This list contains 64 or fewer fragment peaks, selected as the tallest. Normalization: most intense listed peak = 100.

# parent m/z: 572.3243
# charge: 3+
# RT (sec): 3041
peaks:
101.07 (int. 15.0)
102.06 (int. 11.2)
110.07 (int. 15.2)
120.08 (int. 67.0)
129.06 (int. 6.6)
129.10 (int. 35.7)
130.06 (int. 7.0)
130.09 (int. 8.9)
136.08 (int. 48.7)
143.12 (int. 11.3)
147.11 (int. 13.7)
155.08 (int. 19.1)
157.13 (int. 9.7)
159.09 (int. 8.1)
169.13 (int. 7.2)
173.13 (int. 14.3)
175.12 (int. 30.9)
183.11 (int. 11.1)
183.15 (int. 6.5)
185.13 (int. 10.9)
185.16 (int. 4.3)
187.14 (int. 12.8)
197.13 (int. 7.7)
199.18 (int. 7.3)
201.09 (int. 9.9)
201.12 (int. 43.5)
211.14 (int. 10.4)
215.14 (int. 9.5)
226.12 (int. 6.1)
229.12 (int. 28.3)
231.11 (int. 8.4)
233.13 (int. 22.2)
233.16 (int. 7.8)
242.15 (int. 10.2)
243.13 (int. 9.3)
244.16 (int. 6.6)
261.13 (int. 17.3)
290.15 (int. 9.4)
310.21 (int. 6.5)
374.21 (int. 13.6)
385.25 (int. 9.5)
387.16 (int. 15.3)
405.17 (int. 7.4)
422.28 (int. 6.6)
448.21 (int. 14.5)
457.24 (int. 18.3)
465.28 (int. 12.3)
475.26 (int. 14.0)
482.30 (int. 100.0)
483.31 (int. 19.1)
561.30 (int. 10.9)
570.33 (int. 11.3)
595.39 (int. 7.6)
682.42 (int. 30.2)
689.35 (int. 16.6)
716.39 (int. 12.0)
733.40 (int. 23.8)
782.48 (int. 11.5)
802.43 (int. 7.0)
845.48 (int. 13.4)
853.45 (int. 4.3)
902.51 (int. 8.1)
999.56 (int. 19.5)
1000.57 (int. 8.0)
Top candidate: M[Oxidation]IITLQPGYSIPPLR (0.99)
Calculated monoisotopic mass: 1713.9488 Da; Precursor mass error: +1.3 ppm; Intensity explained: 43%; Backbone bonds with an ion: 11 of 14; Precursor neutral mass: 1713.951 Da
Peak annotations: Imm-Q (101.07) | Imm-Y (136.08) | y1 (175.12) | b2-CH4SO (197.13) | a2 (233.13) | b2 (261.13) | b3-CH4SO (310.21) | b3 (374.21) | y3 (385.25) | int PGYS (405.17) | b4-H2O (457.24) | y4-NH3 (465.28) | b4 (475.26) | y4 (482.30) | b5-H2O (570.33) | y5 (595.39) | y6 (682.42) | b6 (716.39) | y7 (845.48) | b8-NH3 (853.45) | y8 (902.51) | y9 (999.56)

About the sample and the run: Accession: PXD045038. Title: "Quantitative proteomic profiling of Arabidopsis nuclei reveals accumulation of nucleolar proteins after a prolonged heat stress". Sample origin: Arabidopsis thaliana. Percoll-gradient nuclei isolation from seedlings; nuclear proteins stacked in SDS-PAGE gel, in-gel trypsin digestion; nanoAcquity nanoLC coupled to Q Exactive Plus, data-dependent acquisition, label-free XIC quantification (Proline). Recorded for this sample: strain: Col-0; material: seedling nuclei; time: 15-day-old seedlings; medium: MS medium with 1% sucrose; extract: nuclear protein extract. Proteins were proteolysed with trypsin. Acquisition was done on Q Exactive Plus.